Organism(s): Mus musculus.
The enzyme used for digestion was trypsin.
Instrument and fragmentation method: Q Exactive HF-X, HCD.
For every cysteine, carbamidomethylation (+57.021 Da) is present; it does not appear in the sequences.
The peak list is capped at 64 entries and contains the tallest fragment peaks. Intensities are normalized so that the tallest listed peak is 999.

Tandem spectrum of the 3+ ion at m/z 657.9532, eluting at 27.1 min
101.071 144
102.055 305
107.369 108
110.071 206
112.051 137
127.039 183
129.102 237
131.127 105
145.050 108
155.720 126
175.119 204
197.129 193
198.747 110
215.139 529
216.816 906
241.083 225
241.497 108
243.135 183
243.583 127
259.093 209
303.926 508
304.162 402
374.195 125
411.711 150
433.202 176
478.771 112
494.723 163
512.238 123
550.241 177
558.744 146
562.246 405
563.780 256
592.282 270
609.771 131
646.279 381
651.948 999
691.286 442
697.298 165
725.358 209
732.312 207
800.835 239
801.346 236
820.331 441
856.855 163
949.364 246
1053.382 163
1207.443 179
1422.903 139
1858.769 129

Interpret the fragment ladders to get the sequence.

The precursor at m/z 657.9532, charge 3+, has a neutral mass of 1970.838 Da.

y series, read from the C-terminus, starting from water plus a proton (19.018):
y1 175.119: +156.101 = R
y2 304.162: +129.043 = E
y3 433.202: +129.040 = E
y4 562.246: +129.044 = E
y5 691.286: +129.040 = E
y6 820.331: +129.045 = E
y7 949.364: +129.033 = E
y9 1207.443: +258.079 = possibly E + E
From the end of the y ladder to the whole peptide (MH+): 764.40 = an open gap

Sequence with mass gaps: [gap 764.40][gap 258.079]EEEEEER.

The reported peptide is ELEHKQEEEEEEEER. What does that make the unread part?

The gap of 764.40 is ELEHKQ, calculated 764.382.
The gap of 258.079 is EE, calculated 258.085.
The whole peptide comes to 1970.834 Da, against 1970.838 measured.

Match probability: 99%
Fragment assignments:
651.948 parent-H2O 3+
215.139 a2
691.286 y5
820.331 y6
562.246 y4
304.162 y2
102.055 a1
949.364 y7
800.835 y12 2+
241.083 internal EE-H2O
259.093 internal EE
732.312 y11 2+
110.071 immonium H
175.119 y1
243.135 b2
1207.443 y9
433.202 y3
697.298 b11-NH3 2+
856.855 y13-NH3 2+
101.071 immonium Q
374.195 b6-H2O 2+
512.238 b8 2+